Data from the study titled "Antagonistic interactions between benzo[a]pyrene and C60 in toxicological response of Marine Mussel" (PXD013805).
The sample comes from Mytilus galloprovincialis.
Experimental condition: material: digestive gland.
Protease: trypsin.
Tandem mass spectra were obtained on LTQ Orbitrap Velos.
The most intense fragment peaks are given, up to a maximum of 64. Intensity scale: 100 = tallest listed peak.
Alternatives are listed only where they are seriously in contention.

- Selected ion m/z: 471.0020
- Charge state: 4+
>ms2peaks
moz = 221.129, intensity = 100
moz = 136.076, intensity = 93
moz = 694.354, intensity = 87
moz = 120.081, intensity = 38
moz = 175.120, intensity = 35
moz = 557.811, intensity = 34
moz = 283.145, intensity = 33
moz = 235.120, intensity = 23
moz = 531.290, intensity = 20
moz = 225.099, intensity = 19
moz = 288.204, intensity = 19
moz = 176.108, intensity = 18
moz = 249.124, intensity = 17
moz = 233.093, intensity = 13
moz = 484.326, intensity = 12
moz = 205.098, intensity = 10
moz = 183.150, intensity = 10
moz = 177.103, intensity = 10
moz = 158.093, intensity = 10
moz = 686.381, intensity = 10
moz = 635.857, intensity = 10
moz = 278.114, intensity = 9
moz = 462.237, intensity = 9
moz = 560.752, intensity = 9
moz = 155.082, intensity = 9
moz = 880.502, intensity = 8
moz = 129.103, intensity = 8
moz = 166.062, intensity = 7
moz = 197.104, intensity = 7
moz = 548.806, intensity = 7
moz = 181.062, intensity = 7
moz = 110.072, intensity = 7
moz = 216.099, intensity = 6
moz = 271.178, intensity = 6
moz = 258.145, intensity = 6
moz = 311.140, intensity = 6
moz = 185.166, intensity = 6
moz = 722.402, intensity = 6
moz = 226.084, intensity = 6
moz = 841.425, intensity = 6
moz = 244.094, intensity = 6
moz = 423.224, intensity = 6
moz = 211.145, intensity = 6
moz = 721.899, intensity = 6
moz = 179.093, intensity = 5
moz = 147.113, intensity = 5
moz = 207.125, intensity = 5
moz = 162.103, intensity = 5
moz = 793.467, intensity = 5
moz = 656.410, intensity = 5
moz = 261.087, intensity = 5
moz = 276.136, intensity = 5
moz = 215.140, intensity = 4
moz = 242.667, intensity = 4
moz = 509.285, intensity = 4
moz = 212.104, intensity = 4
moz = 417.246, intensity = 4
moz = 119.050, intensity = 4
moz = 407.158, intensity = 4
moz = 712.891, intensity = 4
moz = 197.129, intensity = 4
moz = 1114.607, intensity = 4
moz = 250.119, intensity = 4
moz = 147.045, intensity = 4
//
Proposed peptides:
- YFGAATGVPHSHTAPLVR, probability 0.98
PTMs: none
Calculated monoisotopic mass: 1879.9693 Da
Share of listed intensity explained: 40%
Bond coverage: 11 of 17
Species: Mytilus galloprovincialis
Observed mass: 1879.979 Da
Peak labels:
m/z 110.072: imm(H)
m/z 120.081: imm(F)
m/z 136.076: imm(Y)
m/z 158.093: y1-17
m/z 175.120: y1
m/z 242.667: y4(2+)
m/z 258.145: internal TGV
m/z 276.136: internal FGA
m/z 283.145: a2
m/z 311.140: b2
m/z 484.326: y4
m/z 509.285: y9(2+)
m/z 548.806: y10-18(2+)
m/z 557.811: y10(2+)
m/z 635.857: y12(2+)
m/z 656.410: y6
m/z 686.381: y13(2+)
m/z 712.891: y14-18(2+)
m/z 721.899: y14(2+)
m/z 722.402: y14(2+) iso1
m/z 793.467: y7
m/z 880.502: y8
m/z 1114.607: y10